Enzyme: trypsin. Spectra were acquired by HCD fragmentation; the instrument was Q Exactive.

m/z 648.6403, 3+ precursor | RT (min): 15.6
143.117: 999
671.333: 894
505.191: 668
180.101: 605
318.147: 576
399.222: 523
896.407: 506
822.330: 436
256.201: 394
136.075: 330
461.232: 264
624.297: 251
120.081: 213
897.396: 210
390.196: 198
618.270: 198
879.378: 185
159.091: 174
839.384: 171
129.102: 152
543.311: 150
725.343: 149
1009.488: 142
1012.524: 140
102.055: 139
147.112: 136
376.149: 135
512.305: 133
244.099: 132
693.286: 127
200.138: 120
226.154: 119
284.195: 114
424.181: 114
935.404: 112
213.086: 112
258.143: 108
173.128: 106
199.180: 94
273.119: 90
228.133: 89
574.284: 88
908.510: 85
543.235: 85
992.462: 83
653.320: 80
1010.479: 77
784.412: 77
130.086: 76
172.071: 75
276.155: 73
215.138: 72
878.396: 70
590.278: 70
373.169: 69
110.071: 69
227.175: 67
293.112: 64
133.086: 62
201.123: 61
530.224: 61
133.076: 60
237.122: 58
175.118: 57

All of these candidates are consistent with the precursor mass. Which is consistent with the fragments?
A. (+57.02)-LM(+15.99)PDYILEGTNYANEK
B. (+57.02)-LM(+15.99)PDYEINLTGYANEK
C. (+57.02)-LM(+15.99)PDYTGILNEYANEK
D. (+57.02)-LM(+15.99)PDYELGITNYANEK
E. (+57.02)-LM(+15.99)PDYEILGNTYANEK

(E)

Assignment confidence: 90%
Assignments:
E immonium	102.055
y1-H2O+	129.102
y1-NH3+	130.086
Y immonium	136.075
a1+	143.117
y1+	147.112
internal-GN	172.071
internal-IL-CO	199.180
internal-PD	213.086
internal-IL	227.175
y2-H2O+	258.143
internal-GNT	273.119
y2+	276.155
internal-ILG	284.195
internal-YE	293.112
b2+	318.147
y3-NH3+	373.169
internal-PDY	376.149
y3+	390.196
y4+	461.232
internal-PDYE	505.191
b4+	530.224
internal-PDYEI	618.270
y5+	624.297
b5+	693.286
y6+	725.343
b6+	822.330
y7+	839.384
y8-H2O+	878.396
y8-NH3+	879.378
y8+	896.407
b7+	935.404
y9-NH3+	992.462
y9+	1009.488